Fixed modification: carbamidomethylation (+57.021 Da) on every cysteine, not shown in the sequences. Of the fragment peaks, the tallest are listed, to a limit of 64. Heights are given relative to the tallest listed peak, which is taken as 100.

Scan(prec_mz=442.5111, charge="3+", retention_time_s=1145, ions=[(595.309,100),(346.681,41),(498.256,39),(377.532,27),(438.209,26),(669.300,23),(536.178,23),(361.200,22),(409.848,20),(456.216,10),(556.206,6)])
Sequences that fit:
1. RS(ph)ET(ph)PPHWR | 0.99
Modified residues: phosphorylation on S2 and phosphorylation on T4
Monoisotopic mass: 1324.5115 Da
Mass error: -0.0 ppm
Explained intensity: 72%
Backbone bonds with an ion: 4 of 8
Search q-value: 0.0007
Source protein: Peptidyl-prolyl cis-trans isomerase G (PPIG, Q13427)
Neutral mass: 1324.511 Da
Residues the ladder does not order: R1-T4, W8-R9
Annotated peaks: y5^2 at 346.681, y2 at 361.200, prec-H3PO4^3 at 409.848, y3 at 498.256, b4-H3PO4 at 536.178, y4 at 595.309

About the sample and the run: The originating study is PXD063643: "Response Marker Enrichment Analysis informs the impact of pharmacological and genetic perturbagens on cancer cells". In terms of species, the sample is from Homo sapiens. Sample details: strain: MV4-11; material: acute myeloid leukaemia cell line cells; health: acute myeloid leukaemia; treatment: cytarabine; dose: 2 µM; time: 2 h; extract: phosphopeptide enrichment (TiO2). The proteins were cleaved with trypsin. For these measurements the instrument was Q Exactive.